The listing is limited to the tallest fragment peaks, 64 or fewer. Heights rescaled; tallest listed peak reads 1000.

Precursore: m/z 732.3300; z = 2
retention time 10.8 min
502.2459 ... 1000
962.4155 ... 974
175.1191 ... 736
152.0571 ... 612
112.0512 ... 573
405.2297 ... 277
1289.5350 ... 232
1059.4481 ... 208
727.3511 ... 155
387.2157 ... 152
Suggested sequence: MVRDAEANAESDR
Est. probability: 90%
Modified residues: none; Calculated monoisotopic mass: 1462.6471 Da; Error: -1.1 ppm; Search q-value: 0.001; Precursor neutral mass: 1462.645 Da; Residues the ladder does not order: M1-R3, A5-D12
Assignments:
502.2459 ... 1000 b4
962.4155 ... 974 y9
175.1191 ... 736 y1
152.0571 ... 612 ?
112.0512 ... 573 ?
405.2297 ... 277 ?
1289.5350 ... 232 b12
1059.4481 ... 208 y10-H2O
727.3511 ... 155 ?
387.2157 ... 152 b3

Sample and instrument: Source organism: Photorhabdus laumondii. Digestion: trypsin. The mass spectrometer was Q Exactive.